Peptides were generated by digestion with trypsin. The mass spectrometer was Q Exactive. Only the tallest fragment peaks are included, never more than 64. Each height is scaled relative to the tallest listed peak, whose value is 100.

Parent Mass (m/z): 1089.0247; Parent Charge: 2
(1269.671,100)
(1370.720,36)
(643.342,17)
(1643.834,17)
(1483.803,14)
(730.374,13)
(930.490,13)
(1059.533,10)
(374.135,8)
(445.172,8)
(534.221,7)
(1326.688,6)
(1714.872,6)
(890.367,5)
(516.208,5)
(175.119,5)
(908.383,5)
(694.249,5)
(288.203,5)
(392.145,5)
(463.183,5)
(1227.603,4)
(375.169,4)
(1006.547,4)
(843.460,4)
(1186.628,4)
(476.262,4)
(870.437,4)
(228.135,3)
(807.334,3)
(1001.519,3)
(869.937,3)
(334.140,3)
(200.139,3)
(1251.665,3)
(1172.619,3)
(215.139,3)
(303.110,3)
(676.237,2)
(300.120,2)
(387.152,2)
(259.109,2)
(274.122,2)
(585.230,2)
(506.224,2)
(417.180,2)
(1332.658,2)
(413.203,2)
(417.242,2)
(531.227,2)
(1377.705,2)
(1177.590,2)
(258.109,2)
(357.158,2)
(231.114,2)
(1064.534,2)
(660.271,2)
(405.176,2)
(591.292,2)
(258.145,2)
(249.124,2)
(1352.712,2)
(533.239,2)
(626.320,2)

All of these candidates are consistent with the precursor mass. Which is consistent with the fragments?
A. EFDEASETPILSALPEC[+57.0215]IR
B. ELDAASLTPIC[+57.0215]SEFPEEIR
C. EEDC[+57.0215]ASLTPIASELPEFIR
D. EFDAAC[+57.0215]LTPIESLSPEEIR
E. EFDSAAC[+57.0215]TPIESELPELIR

Answer: D

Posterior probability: 99%
Fragment assignments:
m/z 175.119: y1
m/z 215.139: internal LT
m/z 249.124: a2
m/z 258.109: internal DAA
m/z 259.109: b2-H2O
m/z 274.122: internal C[+57.0215]L
m/z 288.203: y2
m/z 303.110: internal AAC[+57.0215]
m/z 334.140: internal FDA
m/z 357.158: internal C[+57.0215]LT-H2O
m/z 374.135: b3-H2O
m/z 375.169: internal C[+57.0215]LT
m/z 392.145: b3
m/z 405.176: internal FDAA
m/z 417.242: y3
m/z 445.172: b4-H2O
m/z 463.183: b4
m/z 506.224: a5
m/z 516.208: b5-H2O
m/z 534.221: b5
m/z 626.320: y5-NH3
m/z 643.342: y5
m/z 676.237: b6-H2O
m/z 694.249: b6
m/z 730.374: y6
m/z 807.334: b7
m/z 843.460: y7
m/z 890.367: b8-H2O
m/z 908.383: b8
m/z 930.490: y8
m/z 1059.533: y9
m/z 1172.619: y10
m/z 1251.665: y11-H2O
m/z 1269.671: y11
m/z 1352.712: y12-H2O
m/z 1370.720: y12
m/z 1483.803: y13
m/z 1643.834: y14
m/z 1714.872: y15